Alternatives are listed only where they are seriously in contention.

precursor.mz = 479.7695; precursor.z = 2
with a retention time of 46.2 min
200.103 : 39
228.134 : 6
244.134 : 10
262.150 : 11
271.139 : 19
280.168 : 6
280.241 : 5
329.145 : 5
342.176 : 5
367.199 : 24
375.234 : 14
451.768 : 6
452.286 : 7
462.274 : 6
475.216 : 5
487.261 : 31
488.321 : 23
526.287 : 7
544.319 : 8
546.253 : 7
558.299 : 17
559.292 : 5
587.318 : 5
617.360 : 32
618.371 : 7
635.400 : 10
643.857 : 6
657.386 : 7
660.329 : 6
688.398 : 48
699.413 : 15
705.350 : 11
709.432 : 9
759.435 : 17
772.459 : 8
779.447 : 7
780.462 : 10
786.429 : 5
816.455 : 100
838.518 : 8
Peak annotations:
| m/z | ion |
|---|---|
| 262.150 | y2 +SR |
| 375.234 | y3 +I |
| 488.321 | y4 +I |
| 617.360 | y5 +E |
| 688.398 | y6 +A |
| 759.435 | y7 +A |
| 816.455 | y8 +G |
| 200.103 | b2 +[Carbamyl]-VG |
| 271.139 | b3 +A |
| 342.176 | b4 +A |
| 329.145 | int(GAAE) |
Shortlist:
#1 [Carbamyl]-VGAAEIISR | 99%
Modified residues: carbamylation on the N-terminus | Theoretical neutral mass: 957.5243 Da | Error: +0.1 ppm | Source protein: Splicing factor 3B subunit 1 (SF3B1, O75533) | Residues: 844-852 | Taxon: Homo sapiens | Residues the ladder does not order: S8-R9

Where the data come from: Organism(s): Homo sapiens. The sample: strain: BT-474; material: cultured breast cancer cells; extract: full proteome, hydrophilic strong anion exchange fractionation; fraction: 4. For digestion, trypsin was used. The method of fragmentation was HCD.